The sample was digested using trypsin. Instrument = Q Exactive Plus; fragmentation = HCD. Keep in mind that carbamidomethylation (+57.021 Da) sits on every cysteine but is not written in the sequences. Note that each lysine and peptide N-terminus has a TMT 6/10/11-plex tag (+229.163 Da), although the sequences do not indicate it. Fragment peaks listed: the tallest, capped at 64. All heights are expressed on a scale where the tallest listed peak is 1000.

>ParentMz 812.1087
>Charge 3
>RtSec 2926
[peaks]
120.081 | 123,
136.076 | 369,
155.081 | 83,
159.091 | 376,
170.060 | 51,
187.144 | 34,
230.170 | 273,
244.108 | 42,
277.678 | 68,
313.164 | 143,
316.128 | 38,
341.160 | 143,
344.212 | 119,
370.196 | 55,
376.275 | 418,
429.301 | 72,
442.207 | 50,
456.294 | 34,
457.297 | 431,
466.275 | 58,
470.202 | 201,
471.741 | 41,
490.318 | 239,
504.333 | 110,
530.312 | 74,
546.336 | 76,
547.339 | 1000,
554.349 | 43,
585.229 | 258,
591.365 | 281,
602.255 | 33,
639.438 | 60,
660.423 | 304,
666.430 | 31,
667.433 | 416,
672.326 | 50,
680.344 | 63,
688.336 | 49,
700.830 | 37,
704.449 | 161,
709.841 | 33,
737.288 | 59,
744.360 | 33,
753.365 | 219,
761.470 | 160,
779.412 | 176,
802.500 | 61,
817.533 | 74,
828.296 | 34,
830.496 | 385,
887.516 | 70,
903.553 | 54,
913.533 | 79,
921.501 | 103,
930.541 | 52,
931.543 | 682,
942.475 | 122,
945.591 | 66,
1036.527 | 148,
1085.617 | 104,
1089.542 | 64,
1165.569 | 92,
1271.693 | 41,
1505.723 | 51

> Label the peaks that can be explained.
{"y1 +K": 376.28, "y2 +Q": 504.33, "y3 +S": 591.37, "y4 +L": 704.45, "y5 +L": 817.53, "y7 +GA": 945.59, "b4": 680.34, "b5 +V": 779.41, "b6 +Y": 942.48, "b7 +F": 1089.54, "y4-NH3^2": 344.21, "immonium F": 120.08, "immonium Y": 136.08, "intact tag": 230.17}

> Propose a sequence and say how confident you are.
DYTAVYFGGTGGAGALLSQK
Confidence: 0.99
Likely interfering peptide: NLPIYTPGWEDCTLGNK (3+, m/z 812.76): b2 457.30, y2 490.32, y3 547.34, b3 554.35, y4 660.42, b4 667.43, y5 761.47, b5 830.50, y6 921.50, b6 931.54, y7 1036.53, b8 1085.62, y8 1165.57, b9 1271.69, y11 1505.72